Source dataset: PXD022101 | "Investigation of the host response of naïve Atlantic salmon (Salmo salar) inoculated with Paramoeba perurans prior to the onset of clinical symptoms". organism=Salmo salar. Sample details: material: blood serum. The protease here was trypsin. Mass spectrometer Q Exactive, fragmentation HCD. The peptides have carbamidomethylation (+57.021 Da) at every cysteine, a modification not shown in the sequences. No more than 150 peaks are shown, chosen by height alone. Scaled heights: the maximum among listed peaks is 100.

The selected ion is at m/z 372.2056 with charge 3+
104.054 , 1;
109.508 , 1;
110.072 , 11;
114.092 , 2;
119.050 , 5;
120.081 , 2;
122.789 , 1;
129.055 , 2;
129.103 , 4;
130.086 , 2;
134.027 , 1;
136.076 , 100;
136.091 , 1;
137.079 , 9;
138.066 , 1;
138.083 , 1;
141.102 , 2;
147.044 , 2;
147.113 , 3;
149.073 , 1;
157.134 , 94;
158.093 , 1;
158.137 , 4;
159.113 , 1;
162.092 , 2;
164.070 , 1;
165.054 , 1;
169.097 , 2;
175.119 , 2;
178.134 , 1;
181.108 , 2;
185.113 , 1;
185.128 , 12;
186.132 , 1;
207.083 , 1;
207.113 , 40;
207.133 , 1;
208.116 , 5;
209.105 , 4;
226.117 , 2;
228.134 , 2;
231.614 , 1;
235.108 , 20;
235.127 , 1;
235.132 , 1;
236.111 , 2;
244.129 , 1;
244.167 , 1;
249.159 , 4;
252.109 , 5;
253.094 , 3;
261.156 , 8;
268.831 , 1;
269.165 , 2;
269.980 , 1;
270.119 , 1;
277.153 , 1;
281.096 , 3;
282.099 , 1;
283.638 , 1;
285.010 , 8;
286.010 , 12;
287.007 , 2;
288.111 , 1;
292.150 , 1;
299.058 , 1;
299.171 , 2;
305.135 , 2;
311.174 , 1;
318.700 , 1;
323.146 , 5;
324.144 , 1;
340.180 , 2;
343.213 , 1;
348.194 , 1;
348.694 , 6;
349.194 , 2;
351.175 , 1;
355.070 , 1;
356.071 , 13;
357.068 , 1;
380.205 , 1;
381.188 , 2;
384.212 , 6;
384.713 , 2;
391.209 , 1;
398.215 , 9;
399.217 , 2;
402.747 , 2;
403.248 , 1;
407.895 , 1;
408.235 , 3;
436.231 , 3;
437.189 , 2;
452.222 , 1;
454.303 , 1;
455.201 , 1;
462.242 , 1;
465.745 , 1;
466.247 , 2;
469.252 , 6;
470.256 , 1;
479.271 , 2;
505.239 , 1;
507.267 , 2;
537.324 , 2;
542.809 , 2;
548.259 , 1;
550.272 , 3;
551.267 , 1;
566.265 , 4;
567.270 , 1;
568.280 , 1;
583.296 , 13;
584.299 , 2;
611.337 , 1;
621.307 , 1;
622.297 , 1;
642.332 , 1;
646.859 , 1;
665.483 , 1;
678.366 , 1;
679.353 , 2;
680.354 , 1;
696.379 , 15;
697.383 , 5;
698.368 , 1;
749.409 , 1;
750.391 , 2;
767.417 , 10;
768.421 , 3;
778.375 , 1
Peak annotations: 110.072 imm. H; 129.103 y1-H2O+; 130.086 y1-NH3+; 136.076 imm. Y; 137.079 imm. Y isotope; 138.083 imm. Y 2nd isotope; 147.113 y1+; 157.134 a2+; 158.137 a2+ isotope; 181.108 AH-CO internal; 185.128 b2+; 186.132 b2+ isotope; 207.113 YA-CO internal; 208.116 YA-CO internal isotope; 209.105 AH internal; 228.134 LN internal; 235.108 YA internal; 235.132 y4++; 236.111 YA internal isotope; 244.129 y2-NH3+; 249.159 IY-CO internal; 252.109 HN internal; 261.156 y2+; 277.153 IY internal; 283.638 y5-NH3++; 292.150 y5++; 299.171 ALN internal; 323.146 NAH internal; 340.180 y6-NH3++; 348.194 b3+; 348.694 y6++; 349.194 y6++ isotope; 380.205 y3-H2O+; 381.188 y3-NH3+; 384.212 y7++; 384.713 y7++ isotope; 398.215 y3+; 399.217 y3+ isotope; 436.231 LNAH internal; 437.189 NAHN internal; 452.222 y4-NH3+; 465.745 y8++; 469.252 y4+; 470.256 y4+ isotope; 566.265 y5-NH3+; 567.270 y5-NH3+ isotope; 583.296 y5+; 584.299 y5+ isotope; 679.353 y6-NH3+; 680.354 y6-NH3+ isotope; 696.379 y6+; 697.383 y6+ isotope; 750.391 y7-NH3+; 767.417 y7+; 768.421 y7+ isotope
Proposed sequence: AIYALNAHNK (prob. 99%)
PTMs: none
Formula: C50H79N15O14
Theoretical neutral mass: 1113.5931 Da
Intensity explained: 78%
Cleavages seen: 8 of 9
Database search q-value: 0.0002
Precursor neutral mass: 1113.595 Da
Residues the ladder does not order: A1-I2